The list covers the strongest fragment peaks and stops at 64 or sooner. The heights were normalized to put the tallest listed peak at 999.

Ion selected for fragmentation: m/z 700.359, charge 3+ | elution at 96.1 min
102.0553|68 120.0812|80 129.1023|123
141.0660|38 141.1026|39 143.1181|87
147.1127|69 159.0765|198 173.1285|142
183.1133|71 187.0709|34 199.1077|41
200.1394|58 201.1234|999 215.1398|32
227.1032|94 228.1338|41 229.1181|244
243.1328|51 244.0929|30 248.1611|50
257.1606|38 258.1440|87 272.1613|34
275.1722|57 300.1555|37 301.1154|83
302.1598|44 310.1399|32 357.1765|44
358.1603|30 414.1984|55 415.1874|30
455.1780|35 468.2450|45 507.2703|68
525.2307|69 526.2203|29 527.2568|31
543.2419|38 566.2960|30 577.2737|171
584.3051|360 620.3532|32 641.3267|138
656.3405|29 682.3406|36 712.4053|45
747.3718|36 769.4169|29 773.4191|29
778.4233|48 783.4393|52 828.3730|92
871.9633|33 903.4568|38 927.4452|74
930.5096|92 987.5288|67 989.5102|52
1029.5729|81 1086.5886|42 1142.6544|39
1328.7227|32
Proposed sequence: DLEGENIE(cam)IVFAKPPDQK
Match confidence: fair, 70%
Neutral mass: 2098.055 Da
Peak annotations: a2 (201.1234), y5 (584.3051), b2 (229.1181), internal EG-CO (159.0765), y1-H2O (129.1023), y8 (930.5096), y2-NH3 (258.1440), internal GEN (301.1154), y9 (1029.5729), imm F (120.0812), y1 (147.1127), imm E (102.0553), internal AK (200.1394), y2 (275.1722), internal NIE(cam) (414.1984), y7 (783.4393), internal LE (243.1328), y13²⁺ (778.4233), y6 (712.4053), internal ENI (357.1765), internal NI (228.1338), y10 (1142.6544), y2-H2O (257.1606), internal ENIE(cam) (543.2419), internal IE(cam) (300.1555), internal IE(cam)-CO (272.1613), internal EG (187.0709), internal LE-CO (215.1398), internal PPD (310.1399), y11 (1328.7227), internal EN (244.0929), b3 (358.1603), y5-H2O (566.2960), b4 (415.1874), y13-H2O²⁺ (769.4169), b5-H2O (526.2203), y11-NH3²⁺ (656.3405)

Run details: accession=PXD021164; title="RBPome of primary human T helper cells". The sample comes from Homo sapiens. Sample details: material: CD4+ T helper cells (TH0 culture); treatment: UV crosslinking; extract: oligo-dT RNA interactome capture eluate, RNase treated. Protein digestion was performed with trypsin. Data were collected with HCD fragmentation on Q Exactive HF.